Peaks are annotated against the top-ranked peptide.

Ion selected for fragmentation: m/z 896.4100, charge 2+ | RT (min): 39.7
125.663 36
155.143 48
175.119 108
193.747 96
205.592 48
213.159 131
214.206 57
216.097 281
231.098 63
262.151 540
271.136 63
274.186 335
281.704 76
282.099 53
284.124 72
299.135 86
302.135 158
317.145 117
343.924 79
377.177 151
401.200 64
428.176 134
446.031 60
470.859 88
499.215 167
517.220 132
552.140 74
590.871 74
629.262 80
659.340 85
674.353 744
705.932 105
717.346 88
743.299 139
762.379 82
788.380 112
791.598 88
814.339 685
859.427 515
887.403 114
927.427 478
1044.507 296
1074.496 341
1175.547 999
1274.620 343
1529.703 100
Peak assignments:
y1 175.119
b2 216.097
int TE 231.098
y2 262.151
int TEA-H2O 284.124
b3-H2O 299.135
int TEA 302.135
b3 317.145
y3 377.177
int TEAV 401.200
b4-H2O 428.176
b5-H2O 499.215
b5 517.220
y5 629.262
b7 717.346
y6 743.299
y14++ 788.380
y7 814.339
parent-NH3++ 887.403
y8 927.427
y9 1074.496
y10 1175.547
y11 1274.620
b14 1529.703
Interpretation: SQTEAVTFLANHDDSR picked at isotope +1
Confidence in the match: probable
Explained intensity: 63% | Bonds covered: 12 of 15 | From protein: Polymerase delta-interacting protein 2 (POLDIP2, Q9Y2S7) | Residues: 150-165

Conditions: Sample origin: Homo sapiens. Digestion was done with trypsin. Fragmented using HCD.